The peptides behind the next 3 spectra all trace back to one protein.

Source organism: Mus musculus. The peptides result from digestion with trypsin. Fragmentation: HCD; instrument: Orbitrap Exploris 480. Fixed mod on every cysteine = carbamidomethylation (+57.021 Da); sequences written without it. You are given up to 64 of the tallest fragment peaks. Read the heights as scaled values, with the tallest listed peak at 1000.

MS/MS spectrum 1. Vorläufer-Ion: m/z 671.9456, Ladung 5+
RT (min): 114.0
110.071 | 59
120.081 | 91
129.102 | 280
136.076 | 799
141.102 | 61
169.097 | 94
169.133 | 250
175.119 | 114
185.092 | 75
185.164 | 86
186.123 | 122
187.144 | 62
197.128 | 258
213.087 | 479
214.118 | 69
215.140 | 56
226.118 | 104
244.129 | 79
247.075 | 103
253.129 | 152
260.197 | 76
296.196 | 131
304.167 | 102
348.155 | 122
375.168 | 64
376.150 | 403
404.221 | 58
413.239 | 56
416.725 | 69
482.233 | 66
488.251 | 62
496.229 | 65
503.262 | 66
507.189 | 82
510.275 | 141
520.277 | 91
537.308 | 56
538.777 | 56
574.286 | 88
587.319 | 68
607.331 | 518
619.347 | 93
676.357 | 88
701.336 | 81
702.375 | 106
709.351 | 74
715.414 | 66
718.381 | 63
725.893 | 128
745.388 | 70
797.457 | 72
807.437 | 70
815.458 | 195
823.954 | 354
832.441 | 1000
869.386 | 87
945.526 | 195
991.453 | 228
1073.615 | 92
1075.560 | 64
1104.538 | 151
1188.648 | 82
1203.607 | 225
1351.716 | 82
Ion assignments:
m/z 175.119: y1+
m/z 510.275: y4+
m/z 607.331: y5+
m/z 304.167: y5++
m/z 832.441: y7+
m/z 416.725: y7++
m/z 945.526: y8+
m/z 1073.615: y9+
m/z 537.308: y9++
m/z 1188.648: y10+
m/z 1351.716: y11+
m/z 676.357: y11++
m/z 725.893: y12++
m/z 823.954: y14++
m/z 1075.560: y27+++
m/z 247.075: b2+
m/z 991.453: b8+
m/z 496.229: b8++
m/z 1104.538: b9+
m/z 1203.607: b10+
m/z 169.133: internal VP-CO
m/z 185.092: internal PD-CO
m/z 197.128: internal VP
m/z 213.087: internal PD
m/z 226.118: internal PQ
m/z 244.129: internal DK
m/z 296.196: internal PVV
m/z 375.168: internal PNY
m/z 376.150: internal PDY
m/z 488.251: internal PNYI
m/z 503.262: internal KPNY
m/z 507.189: internal PDYM
m/z 520.277: internal YDKL
m/z 574.286: internal PVVYD
m/z 587.319: internal PNYIV
m/z 110.071: immonium H
m/z 136.076: immonium Y
Peptide candidates:
  MDLEKPNYIVPDYMPVVYDKLPQPPTHR (99%)

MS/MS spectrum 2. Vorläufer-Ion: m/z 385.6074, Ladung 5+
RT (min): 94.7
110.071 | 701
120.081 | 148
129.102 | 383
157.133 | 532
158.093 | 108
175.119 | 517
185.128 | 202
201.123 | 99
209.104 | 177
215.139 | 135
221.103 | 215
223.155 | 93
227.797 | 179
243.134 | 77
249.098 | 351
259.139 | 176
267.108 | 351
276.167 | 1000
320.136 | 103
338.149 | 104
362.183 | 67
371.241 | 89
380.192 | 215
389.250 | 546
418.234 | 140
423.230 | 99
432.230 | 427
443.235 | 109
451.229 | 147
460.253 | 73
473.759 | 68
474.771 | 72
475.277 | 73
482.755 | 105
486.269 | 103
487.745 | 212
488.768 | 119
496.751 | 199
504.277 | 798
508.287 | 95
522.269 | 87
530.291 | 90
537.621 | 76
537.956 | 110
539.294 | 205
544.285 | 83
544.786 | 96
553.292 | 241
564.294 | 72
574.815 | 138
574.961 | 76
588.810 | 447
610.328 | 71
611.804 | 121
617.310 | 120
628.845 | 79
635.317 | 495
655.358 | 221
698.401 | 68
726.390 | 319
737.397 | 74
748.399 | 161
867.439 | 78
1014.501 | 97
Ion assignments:
m/z 175.119: y1+
m/z 276.167: y2+
m/z 389.250: y3+
m/z 504.277: y4+
m/z 635.317: y5+
m/z 748.399: y6+
m/z 443.235: y7++
m/z 1014.501: y8+
m/z 564.294: y9++
m/z 737.397: y12++
m/z 537.621: y13+++
m/z 185.128: b2+
m/z 451.229: b4+
m/z 522.269: b5+
m/z 588.810: b10++
m/z 158.093: y1-NH3+
m/z 259.139: y2-NH3+
m/z 371.241: y3-H2O+
m/z 486.269: y4-H2O+
m/z 617.310: y5-H2O+
m/z 157.133: a2+
m/z 209.104: internal HA
m/z 215.139: internal LT
m/z 243.134: internal LE
m/z 249.098: internal EH-H2O
m/z 267.108: internal EH
m/z 362.183: internal LEH-H2O
m/z 380.192: internal LEH
m/z 508.287: internal KLEH
m/z 110.071: immonium H
m/z 120.081: immonium F
m/z 537.956: y13+++ isotope
Peptide candidates:
  ALEHAFKLEHIMDLTR (99%)

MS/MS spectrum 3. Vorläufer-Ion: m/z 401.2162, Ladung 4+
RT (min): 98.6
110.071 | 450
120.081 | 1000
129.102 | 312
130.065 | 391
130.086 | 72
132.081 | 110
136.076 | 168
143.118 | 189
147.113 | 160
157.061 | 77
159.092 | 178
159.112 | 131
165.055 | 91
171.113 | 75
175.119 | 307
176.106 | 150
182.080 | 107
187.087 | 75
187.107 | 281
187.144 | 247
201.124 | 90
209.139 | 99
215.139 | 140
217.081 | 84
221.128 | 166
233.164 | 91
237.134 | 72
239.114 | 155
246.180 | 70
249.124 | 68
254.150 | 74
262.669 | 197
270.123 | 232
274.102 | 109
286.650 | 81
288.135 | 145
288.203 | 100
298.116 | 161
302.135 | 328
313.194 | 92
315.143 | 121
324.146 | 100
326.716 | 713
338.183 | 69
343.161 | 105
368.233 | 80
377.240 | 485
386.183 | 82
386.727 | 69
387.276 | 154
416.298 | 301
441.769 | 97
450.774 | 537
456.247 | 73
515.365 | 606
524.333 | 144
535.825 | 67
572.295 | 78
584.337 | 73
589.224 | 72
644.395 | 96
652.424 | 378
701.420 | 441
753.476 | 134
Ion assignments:
m/z 147.113: y1+
m/z 416.298: y3+
m/z 515.365: y4+
m/z 652.424: y5+
m/z 326.716: y5++
m/z 753.476: y6+
m/z 377.240: y6++
m/z 450.774: y7++
m/z 535.825: y9++
m/z 589.224: b5+
m/z 129.102: y1-H2O+
m/z 130.086: y1-NH3+
m/z 368.233: y6-H2O++
m/z 441.769: y7-H2O++
m/z 584.337: y10-H2O++
m/z 298.116: b2-H2O+
m/z 288.135: a2+
m/z 143.118: internal GL-CO
m/z 171.113: internal GL
m/z 209.139: internal HV-CO
m/z 217.081: internal TD
m/z 221.128: internal FT-CO
m/z 237.134: internal HV
m/z 239.114: internal TH
m/z 249.124: internal FT
m/z 274.102: internal TDG
m/z 338.183: internal THV
m/z 386.183: internal FTH
m/z 110.071: immonium H
m/z 120.081: immonium F
m/z 159.092: immonium W
Peptide candidates:
  EWTDGLFTHVLRK (99%)

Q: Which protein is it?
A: Cytoplasmic dynein 1 heavy chain 1 (Dync1h1, Q9JHU4).